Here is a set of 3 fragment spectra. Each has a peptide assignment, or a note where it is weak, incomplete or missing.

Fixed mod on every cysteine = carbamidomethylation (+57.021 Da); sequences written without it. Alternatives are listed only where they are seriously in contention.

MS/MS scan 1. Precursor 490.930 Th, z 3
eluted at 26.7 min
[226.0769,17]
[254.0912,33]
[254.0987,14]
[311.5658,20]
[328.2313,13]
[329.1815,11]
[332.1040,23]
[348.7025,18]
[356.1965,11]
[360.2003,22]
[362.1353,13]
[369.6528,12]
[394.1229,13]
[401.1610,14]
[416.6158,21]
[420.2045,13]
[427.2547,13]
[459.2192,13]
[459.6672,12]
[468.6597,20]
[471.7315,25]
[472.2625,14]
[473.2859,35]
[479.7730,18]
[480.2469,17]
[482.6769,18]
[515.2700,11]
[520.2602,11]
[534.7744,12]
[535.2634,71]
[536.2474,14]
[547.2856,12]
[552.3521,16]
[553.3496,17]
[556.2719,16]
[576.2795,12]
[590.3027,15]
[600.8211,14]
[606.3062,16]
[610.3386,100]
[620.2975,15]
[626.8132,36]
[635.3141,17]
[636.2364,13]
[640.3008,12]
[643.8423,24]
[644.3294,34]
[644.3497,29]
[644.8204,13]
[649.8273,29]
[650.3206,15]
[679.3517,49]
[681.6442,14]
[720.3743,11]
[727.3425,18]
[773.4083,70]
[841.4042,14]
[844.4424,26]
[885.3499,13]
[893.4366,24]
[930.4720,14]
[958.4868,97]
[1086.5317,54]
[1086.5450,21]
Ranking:
* IASIQNAYHLANR (confident)
Bonds covered: 9 of 12; Precursor neutral mass: 1469.768 Da
Ion assignments: internal-SIQ = 329.1815; y3 = 360.2003; y4 = 473.2859; y9-NH3^2 = 535.2634; b10-H2O^2 = 547.2856; y5 = 610.3386; y11-NH3^2 = 635.3141; y11^2 = 643.8423; y11^2 M+1 = 644.3497; y12^2 = 679.3517; y6 = 773.4083; y7 = 844.4424; y8 = 958.4868; y9 = 1086.5450

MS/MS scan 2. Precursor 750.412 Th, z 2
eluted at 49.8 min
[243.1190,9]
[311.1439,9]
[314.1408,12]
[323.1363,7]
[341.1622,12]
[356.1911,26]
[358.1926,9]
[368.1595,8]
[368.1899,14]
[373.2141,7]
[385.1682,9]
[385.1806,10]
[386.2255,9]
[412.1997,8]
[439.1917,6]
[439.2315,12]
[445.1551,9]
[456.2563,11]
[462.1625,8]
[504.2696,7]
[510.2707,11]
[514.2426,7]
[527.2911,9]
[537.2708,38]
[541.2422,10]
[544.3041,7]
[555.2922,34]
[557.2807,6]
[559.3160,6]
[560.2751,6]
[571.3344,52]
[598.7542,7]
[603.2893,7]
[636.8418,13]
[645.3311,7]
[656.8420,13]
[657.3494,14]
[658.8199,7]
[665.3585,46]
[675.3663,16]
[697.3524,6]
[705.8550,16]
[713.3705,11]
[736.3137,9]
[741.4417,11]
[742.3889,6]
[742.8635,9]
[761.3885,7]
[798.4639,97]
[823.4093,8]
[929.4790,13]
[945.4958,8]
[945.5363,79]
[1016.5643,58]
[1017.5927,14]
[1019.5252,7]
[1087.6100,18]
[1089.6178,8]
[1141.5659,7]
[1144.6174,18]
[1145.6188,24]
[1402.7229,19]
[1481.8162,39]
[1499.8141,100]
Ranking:
* VAGQGAAFGGLPWLR (confident)
Bonds covered: 9 of 14; Precursor neutral mass: 1498.809 Da
Ion assignments: b4 = 356.1911; a7 = 527.2911; b7-H2O = 537.2708; y10^2 = 544.3041; b7 = 555.2922; y4 = 571.3344; y12^2 = 636.8418; y13-NH3^2 = 656.8420; y13-NH3^2 M+1 = 657.3494; y13^2 = 665.3585; y6 = 741.4417; y7 = 798.4639; b11 = 929.4790; y8 = 945.5363; y9 = 1016.5643; y10 = 1087.6100; y11 = 1144.6174; y11 M+1 = 1145.6188; precursor = 1499.8141

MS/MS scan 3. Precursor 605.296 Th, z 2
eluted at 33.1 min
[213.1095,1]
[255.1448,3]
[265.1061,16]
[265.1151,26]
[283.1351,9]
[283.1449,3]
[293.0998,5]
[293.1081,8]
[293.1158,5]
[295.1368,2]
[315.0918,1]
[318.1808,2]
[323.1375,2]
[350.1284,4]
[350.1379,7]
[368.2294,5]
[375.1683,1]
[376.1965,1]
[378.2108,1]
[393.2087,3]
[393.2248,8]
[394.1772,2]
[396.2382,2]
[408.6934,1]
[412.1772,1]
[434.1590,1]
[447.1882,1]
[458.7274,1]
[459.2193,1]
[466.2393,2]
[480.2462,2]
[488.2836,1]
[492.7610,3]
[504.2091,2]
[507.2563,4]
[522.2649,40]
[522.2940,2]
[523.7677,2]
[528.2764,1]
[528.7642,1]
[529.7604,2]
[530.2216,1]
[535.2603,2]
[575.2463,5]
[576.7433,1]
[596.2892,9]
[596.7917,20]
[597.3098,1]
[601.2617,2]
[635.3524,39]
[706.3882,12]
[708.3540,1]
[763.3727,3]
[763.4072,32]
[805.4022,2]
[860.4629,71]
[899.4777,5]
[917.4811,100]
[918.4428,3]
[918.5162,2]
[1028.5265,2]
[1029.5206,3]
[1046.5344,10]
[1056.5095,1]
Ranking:
* YEGPGAIEAFR (tentative)
* YEGPGALEAFR (tentative)
Leucine and isoleucine cannot be told apart here.
Precursor neutral mass: 1208.577 Da
Ion assignments (top candidate): a2 = 265.1151; b2 = 293.1158; y5^2 = 318.1808; b3 = 350.1379; y3-NH3 = 376.1965; y3 = 393.2248; b4 = 447.1882; b5 = 504.2091; y4 = 522.2649; y10^2 = 523.7677; b6 = 575.2463; precursor-H2O^2 = 596.2892; precursor-NH3^2 = 596.7917; y5 = 635.3524; y6 = 706.3882; y7 = 763.4072; y8 = 860.4629; y9-H2O = 899.4777; y9 = 917.4811; y10-H2O = 1028.5265; y10 = 1046.5344

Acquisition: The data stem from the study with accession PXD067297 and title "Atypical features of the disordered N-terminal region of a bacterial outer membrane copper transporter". The origin of the sample is Caulobacter vibrioides NA1000. Experimental condition: strain: NA1000; medium: PYE. Protein cleavage by trypsin. Spectrometer: timsTOF Pro.